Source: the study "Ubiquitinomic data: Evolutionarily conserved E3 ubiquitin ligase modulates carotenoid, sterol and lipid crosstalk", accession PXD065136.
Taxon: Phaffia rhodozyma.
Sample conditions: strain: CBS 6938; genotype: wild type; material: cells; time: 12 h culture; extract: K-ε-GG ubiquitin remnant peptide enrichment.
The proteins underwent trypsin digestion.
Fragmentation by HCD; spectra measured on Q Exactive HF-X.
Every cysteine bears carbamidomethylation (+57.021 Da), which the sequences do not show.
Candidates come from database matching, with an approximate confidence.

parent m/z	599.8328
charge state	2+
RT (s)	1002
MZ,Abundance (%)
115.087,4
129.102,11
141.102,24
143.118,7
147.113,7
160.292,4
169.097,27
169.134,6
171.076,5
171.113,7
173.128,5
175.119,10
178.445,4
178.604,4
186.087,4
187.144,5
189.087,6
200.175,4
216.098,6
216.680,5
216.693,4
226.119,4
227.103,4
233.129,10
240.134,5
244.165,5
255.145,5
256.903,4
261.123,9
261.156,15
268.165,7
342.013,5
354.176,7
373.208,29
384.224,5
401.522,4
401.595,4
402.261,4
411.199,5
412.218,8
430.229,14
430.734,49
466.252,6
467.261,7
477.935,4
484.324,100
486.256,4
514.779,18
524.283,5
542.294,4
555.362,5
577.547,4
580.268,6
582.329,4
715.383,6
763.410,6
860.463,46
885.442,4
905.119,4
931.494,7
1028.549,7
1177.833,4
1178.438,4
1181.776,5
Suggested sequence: VAPAPYPK(gg)GGK, probability 98%
Mods: a diglycine remnant of ubiquitin on K8
Chemical formula: C55H87N15O15
Theoretical neutral mass: 1197.6506 Da
Precursor error: +0.4 ppm
Explained intensity: 32%
Backbone bonds with an ion: 6 of 10
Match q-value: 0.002
Source protein: 60S ribosomal protein L8 (A0A0F7SPL4)
Location: 11-21
Protein's organism: Phaffia rhodozyma
Precursor neutral mass: 1197.651 Da
Matched peaks: 430.734 -> y(7)²⁺ | 860.463 -> y(7) | 514.779 -> y(9)²⁺ | 261.156 -> y(3) | 129.102 -> y(1)-H2O | 143.118 -> a(2) | 171.113 -> b(2) | 268.165 -> b(3) | 1028.549 -> y(9) | 931.494 -> y(8) | 147.113 -> y(1) | 466.252 -> y(8)²⁺ | 763.410 -> y(6) | 240.134 -> APA internal